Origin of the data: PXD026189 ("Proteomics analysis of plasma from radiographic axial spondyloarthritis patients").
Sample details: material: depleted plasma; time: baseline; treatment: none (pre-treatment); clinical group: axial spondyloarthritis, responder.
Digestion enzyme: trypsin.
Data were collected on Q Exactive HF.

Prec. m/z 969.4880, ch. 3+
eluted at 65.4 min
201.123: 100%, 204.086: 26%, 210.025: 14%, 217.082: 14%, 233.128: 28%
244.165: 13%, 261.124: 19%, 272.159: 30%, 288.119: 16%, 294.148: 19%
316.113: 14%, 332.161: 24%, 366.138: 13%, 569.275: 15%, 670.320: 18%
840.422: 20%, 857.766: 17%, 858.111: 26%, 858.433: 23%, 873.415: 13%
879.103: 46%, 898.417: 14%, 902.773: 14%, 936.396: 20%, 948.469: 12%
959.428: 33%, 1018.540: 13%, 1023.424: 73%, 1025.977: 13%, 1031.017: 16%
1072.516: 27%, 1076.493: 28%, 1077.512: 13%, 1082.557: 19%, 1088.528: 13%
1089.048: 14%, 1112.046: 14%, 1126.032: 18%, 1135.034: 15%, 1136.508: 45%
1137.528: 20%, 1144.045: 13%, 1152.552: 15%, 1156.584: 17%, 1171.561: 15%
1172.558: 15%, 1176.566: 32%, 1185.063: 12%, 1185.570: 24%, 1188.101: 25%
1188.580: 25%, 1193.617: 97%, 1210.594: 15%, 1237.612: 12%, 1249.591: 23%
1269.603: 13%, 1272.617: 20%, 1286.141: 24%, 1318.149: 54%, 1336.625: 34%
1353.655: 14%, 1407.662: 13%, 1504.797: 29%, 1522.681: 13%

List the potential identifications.
SLAPYAQDTQEKLNHQLEGLTFQM(ox)K
P(correct): 99%

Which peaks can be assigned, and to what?
201.123 b2; 244.165 a3; 272.159 b3; 294.148 y2; 332.161 APY internal; 569.275 y4; 670.320 y5; 840.422 y7; 902.773 y23+++; 1031.017 y17++; 1082.557 y9; 1088.528 y18++; 1144.045 y19-NH3++; 1152.552 y19++; 1188.101 y20++; 1210.594 y10; 1237.612 y21-CH4SO++; 1269.603 y21++; 1286.141 y22-CH4SO++; 1318.149 y22++; 1353.655 y23++